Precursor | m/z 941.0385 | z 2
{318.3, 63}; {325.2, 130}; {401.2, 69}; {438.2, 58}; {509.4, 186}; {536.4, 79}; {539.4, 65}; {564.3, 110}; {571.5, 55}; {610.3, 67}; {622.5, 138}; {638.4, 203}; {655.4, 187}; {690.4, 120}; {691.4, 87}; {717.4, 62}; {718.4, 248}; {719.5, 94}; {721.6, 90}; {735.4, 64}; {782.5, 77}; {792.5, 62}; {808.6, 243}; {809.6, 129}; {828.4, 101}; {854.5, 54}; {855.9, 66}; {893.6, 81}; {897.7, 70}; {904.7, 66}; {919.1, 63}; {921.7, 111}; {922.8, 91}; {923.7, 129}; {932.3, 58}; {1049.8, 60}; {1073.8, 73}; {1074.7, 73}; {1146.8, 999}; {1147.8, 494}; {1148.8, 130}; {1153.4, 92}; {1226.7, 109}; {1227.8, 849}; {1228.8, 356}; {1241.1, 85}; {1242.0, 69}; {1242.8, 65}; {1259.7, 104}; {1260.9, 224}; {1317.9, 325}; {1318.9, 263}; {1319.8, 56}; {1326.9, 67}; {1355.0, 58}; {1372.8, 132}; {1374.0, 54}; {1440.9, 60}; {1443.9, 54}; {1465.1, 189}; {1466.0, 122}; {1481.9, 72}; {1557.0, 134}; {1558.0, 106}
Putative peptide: GIFVFGNPQLSVIALGSR[Label:13C(6)] (prob. 99%)
Monoisotopic mass: 1880.0615 Da | Precursor error: +0.5 ppm | Matched intensity: 58% | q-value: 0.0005 | Protein match: Sphingosine-1-phosphate lyase 1 (SGPL1, O95470) | Taxon: Homo sapiens | Measured neutral mass: 1880.062 Da | Stretches of unproven order: G1-F3, G16-R18
Assigned peaks: 325.2 y3+ | 438.2 y4+ | 509.4 y5+ | 622.5 y6+ | 721.6 y7+ | 808.6 y8+ | 921.7 y9+ | 1049.8 y10+ | 1146.8 y11+ | 1260.9 y12+ | 1317.9 y13+ | 1465.1 y14+ | 782.5 y15++ | 318.3 b3+ | 564.3 b5+ | 735.4 b7+ | 1073.8 b10+ | 1259.7 b12+ | 1372.8 b13+ | 1443.9 b14+ | 1557.0 b15+ | 904.7 y9-NH3+ | 717.4 b7-H2O+ | 718.4 b7-NH3+ | 536.4 a5+ | 932.3 p-H2O++ | 719.5 b7-NH3+ 13C | 809.6 y8+ 13C | 1147.8 y11+ 13C | 1318.9 y13+ 13C | 1466.0 y14+ 13C | 1558.0 b15+ 13C

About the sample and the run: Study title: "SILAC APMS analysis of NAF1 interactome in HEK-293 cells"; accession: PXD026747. Taxon: Homo sapiens. Sample conditions: strain: Flp-In T-REx 293; material: cells; time: 3 h induction. Proteins were subjected to digestion with trypsin. Mass spectrometer used: LTQ Orbitrap Elite. Fragment m/z values are accurate only to about 0.5.